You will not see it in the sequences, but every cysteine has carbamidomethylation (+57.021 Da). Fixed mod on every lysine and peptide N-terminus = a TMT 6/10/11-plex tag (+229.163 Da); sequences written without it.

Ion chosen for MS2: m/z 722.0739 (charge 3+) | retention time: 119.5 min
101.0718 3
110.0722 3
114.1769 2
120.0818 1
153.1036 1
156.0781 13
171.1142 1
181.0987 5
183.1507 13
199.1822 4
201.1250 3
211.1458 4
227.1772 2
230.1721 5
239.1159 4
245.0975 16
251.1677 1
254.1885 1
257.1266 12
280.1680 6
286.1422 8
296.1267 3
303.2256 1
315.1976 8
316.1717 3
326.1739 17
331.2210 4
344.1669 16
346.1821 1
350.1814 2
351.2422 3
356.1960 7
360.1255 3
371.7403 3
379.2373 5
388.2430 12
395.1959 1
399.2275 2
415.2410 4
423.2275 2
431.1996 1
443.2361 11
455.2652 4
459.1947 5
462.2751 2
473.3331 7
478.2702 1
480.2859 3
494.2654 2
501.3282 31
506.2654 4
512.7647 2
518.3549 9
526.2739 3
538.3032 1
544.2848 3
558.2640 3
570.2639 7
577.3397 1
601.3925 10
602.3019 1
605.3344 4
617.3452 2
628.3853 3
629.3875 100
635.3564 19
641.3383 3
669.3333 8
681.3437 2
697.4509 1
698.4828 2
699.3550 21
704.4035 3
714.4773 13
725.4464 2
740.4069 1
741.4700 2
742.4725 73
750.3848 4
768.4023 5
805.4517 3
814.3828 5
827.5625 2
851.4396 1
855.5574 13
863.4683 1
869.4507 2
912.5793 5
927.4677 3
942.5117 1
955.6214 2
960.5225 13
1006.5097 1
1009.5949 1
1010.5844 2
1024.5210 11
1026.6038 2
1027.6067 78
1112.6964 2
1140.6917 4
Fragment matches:
- 101.0718: imm Q
- 110.0722: imm H
- 156.0781: y1
- 171.1142: int. GL
- 183.1507: int. IP-CO
- 199.1822: int. LI-CO
- 201.1250: int. VT
- 211.1458: int. IP
- 227.1772: int. LI
- 230.1721: cleaved tag
- 239.1159: y2-H2O
- 245.0975: int. PM[Oxidation]
- 257.1266: y2
- 286.1422: int. IGD
- 303.2256: a1
- 326.1739: int. DIP
- 331.2210: b1
- 344.1669: int. PM[Oxidation]V
- 346.1821: int. M[Oxidation]VV
- 350.1814: y6^2+
- 356.1960: y3
- 360.1255: int. DPM[Oxidation]
- 388.2430: b2
- 399.2275: int. LIGD
- 423.2275: int. PLDP
- 443.2361: int. PM[Oxidation]VV
- 455.2652: y4
- 459.1947: int. DPM[Oxidation]V
- 473.3331: a3
- 501.3282: b3
- 512.7647: y9^2+
- 538.3032: y5-CH4SO
- 544.2848: int. PM[Oxidation]VVT
- 570.2639: int. PLDPM[Oxidation]
- 601.3925: a4
- 602.3019: y5
- 629.3875: b4
- 635.3564: y6-CH4SO
- 669.3333: int. PLDPM[Oxidation]V
- 681.3437: y6-H2O
- 699.3550: y6
- 714.4773: a5
- 725.4464: b5-NH3
- 742.4725: b5
- 750.3848: y7-CH4SO
- 814.3828: y7
- 827.5625: a6
- 855.5574: b6
- 863.4683: y8-CH4SO
- 912.5793: b7
- 927.4677: y8
- 960.5225: y9-CH4SO
- 1006.5097: y9-H2O
- 1009.5949: b8-H2O
- 1010.5844: b8-NH3
- 1024.5210: y9
- 1027.6067: b8
- 1112.6964: a9
- 1140.6917: b9
Best hit: TGLQLIGDIPLDPM[Oxidation]VVTH
Confidence: probable, 95%
Runners-up: none
PTMs: oxidation on M14
Elemental formula: C94[13C]4H163N22[15N]O29S
Error: +8.6 ppm
Bonds covered: 17 of 17
Observed mass: 2163.200 Da
Cleavage: one end was not made by the enzyme
Residues the ladder does not order: none

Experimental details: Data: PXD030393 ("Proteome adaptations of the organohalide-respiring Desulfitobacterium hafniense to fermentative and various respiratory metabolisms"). Sample origin: Desulfitobacterium hafniense DCB-2. Experimental condition: strain: DCB-2; material: cells; extract: OFF-Gel peptide fraction; fraction: 01. The proteins were cleaved with trypsin. The fragmentation method was HCD, and the measurements were made on Orbitrap Fusion Lumos.